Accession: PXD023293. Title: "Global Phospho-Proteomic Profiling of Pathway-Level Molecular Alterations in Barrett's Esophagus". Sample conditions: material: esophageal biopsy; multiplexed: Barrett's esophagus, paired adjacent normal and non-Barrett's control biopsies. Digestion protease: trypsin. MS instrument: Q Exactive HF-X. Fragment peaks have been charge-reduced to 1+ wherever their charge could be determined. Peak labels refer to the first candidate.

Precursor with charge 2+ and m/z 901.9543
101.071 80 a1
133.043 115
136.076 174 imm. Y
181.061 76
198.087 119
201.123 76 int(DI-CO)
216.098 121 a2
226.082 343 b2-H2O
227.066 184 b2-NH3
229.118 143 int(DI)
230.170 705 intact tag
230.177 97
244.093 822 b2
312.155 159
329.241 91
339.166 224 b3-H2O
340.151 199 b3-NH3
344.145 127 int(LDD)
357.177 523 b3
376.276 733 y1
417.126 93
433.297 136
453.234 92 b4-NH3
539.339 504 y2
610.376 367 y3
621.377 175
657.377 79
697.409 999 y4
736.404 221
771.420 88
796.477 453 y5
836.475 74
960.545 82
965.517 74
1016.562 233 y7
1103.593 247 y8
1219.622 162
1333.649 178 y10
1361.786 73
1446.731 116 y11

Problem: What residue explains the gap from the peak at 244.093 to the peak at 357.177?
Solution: Spacing 113.084 -> leucine or isoleucine (L/I), residue mass 113.084.

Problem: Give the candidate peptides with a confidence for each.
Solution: QDILDDSGYVSAYK[+229.1629] - almost certain